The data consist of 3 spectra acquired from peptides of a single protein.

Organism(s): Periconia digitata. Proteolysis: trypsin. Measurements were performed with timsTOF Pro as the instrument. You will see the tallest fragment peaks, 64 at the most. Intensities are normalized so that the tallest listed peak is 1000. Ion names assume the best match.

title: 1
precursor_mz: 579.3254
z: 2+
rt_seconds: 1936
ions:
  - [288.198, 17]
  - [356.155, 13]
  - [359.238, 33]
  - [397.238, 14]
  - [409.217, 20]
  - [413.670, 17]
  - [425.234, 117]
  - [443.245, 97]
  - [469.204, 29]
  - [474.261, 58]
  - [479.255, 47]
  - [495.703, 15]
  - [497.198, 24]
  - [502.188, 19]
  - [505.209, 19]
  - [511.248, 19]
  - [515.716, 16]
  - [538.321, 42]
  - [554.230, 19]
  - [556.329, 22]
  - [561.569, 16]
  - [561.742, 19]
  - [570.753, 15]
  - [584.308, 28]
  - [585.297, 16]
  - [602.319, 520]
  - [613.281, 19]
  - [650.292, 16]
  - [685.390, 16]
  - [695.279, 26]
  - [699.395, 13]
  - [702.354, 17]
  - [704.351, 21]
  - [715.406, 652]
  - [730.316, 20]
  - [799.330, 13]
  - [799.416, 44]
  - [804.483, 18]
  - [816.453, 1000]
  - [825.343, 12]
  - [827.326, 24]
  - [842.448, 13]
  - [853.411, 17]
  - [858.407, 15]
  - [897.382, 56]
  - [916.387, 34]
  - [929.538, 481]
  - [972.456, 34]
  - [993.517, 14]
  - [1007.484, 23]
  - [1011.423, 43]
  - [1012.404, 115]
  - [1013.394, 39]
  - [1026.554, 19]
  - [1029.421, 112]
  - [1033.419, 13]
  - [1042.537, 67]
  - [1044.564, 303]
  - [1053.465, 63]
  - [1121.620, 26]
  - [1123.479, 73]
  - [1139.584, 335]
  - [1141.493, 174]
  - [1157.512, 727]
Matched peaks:
| m/z | ion |
|---|---|
| 288.198 | y2 |
| 359.238 | y3 |
| 474.261 | y4 |
| 602.319 | y5 |
| 715.406 | y6 |
| 816.453 | y7 |
| 929.538 | y8 |
| 1044.564 | y9 |
| 443.245 | b4 |
| 556.329 | b5 |
| 799.416 | b7 |
| 584.308 | y5-18 |
| 585.297 | y5-17 |
| 1026.554 | y9-18 |
| 425.234 | b4-18 |
| 538.321 | b5-18 |
Best candidate: IDITIQDALR - 0.99

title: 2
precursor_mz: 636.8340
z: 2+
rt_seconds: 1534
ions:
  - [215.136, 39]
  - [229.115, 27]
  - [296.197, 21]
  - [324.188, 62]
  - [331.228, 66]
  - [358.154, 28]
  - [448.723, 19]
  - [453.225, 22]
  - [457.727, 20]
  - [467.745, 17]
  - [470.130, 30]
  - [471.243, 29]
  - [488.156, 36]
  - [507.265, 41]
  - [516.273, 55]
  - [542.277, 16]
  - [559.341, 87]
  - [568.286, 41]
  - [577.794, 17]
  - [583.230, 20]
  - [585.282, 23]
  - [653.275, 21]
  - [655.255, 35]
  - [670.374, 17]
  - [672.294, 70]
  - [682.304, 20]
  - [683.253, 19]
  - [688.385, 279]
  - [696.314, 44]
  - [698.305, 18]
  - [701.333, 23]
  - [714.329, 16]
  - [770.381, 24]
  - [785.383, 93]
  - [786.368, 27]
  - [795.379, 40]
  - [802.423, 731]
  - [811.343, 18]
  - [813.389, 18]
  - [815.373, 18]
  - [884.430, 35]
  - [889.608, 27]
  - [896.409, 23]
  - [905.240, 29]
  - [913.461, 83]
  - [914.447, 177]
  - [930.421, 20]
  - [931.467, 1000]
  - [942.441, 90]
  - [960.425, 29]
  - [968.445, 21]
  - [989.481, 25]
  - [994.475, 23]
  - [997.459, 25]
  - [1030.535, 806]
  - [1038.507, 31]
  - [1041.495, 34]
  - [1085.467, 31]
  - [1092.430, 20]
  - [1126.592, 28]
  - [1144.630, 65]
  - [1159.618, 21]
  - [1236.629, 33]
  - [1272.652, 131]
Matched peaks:
| m/z | ion |
|---|---|
| 331.228 | y3 |
| 559.341 | y5 |
| 688.385 | y6 |
| 802.423 | y7 |
| 931.467 | y8 |
| 1030.535 | y9 |
| 471.243 | b4 |
| 585.282 | b5 |
| 714.329 | b6 |
| 942.441 | b8 |
| 670.374 | y6-18 |
| 913.461 | y8-18 |
| 914.447 | y8-17 |
| 457.727 | y8-17(2+) |
| 507.265 | y9-17(2+) |
| 1126.592 | y10-17 |
| 324.188 | b3-18 |
| 453.225 | b4-18 |
| 696.314 | b6-18 |
| 811.343 | b7-18 |
| 215.136 | a2 |
| 1272.652 | parent |
| 229.115 | int(VE) |
| 488.156 | int(ENED) |
Best candidate: ELVENEDLAIK - 0.99

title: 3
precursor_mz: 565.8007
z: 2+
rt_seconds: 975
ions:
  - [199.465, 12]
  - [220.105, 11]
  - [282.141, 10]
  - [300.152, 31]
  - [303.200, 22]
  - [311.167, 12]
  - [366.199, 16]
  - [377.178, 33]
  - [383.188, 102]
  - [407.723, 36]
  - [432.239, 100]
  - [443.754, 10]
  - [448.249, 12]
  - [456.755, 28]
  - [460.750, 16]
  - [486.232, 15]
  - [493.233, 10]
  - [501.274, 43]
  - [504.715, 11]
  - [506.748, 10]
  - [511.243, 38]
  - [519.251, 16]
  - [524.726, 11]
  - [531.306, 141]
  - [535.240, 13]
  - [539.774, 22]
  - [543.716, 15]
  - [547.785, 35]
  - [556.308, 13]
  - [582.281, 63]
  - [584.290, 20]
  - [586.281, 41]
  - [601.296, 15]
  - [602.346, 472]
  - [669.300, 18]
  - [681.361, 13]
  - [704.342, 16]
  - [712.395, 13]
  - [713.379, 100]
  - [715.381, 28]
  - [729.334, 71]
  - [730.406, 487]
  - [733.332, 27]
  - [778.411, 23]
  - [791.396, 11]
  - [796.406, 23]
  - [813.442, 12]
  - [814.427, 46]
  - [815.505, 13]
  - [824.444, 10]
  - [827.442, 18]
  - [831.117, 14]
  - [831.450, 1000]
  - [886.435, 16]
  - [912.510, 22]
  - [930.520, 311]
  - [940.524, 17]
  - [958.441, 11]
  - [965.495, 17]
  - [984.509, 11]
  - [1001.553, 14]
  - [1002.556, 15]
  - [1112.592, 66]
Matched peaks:
| m/z | ion |
|---|---|
| 303.200 | y3 |
| 432.239 | y4 |
| 531.306 | y5 |
| 602.346 | y6 |
| 730.406 | y7 |
| 831.450 | y8 |
| 930.520 | y9 |
| 1001.553 | y10 |
| 501.274 | y10(2+) |
| 300.152 | b3 |
| 712.395 | y7-18 |
| 713.379 | y7-17 |
| 813.442 | y8-18 |
| 814.427 | y8-17 |
| 407.723 | y8-17(2+) |
| 912.510 | y9-18 |
| 456.755 | y9-18(2+) |
| 282.141 | b3-18 |
| 383.188 | b4-18 |
| 511.243 | b5-18 |
| 582.281 | b6-18 |
| 681.361 | b7-18 |
| 1002.556 | y10 M+1 |
Best candidate: EAVTQAVEGVK - 0.99

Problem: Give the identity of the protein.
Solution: threonine--tRNA ligase (PDIGIT_LOCUS12153, A0A9W4UN39).

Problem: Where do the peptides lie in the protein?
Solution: EAVTQAVEGVK (7-17), IDITIQDALR (551-560), ELVENEDLAIK (610-620).

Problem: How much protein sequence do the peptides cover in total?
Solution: In residues: 32 of 770, or 4%.